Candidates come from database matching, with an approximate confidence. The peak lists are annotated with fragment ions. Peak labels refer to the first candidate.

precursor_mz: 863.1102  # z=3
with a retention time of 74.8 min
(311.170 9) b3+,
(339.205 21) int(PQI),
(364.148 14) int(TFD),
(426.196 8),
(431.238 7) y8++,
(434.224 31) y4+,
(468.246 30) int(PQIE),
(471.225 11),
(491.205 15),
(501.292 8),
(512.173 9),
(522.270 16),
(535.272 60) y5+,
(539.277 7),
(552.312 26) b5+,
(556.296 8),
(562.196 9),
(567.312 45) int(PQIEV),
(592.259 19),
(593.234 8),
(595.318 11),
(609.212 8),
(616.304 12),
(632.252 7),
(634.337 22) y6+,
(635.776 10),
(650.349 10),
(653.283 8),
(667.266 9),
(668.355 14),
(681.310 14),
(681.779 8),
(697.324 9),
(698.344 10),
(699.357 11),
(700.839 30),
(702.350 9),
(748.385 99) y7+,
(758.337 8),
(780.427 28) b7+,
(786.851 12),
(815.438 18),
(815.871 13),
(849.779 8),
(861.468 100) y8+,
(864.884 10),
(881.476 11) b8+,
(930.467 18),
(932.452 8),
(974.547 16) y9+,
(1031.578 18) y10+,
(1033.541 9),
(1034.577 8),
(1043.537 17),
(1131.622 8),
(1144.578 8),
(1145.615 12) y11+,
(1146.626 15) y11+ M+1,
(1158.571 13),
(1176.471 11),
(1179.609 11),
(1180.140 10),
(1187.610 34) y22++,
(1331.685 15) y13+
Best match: (+57.02)-GVPQIEVTFDIDANGILNVTATDK (prob. 0.70); else none of these (prob. 0.30)

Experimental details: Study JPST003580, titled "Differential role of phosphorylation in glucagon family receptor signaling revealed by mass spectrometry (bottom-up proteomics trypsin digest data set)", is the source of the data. This one is from Homo sapiens. The sample: strain: FreeStyle 293-F; material: cells; treatment: biotinylated GCGR agonist; dose: 1 µM; time: 10 min. The digesting enzyme was trypsin.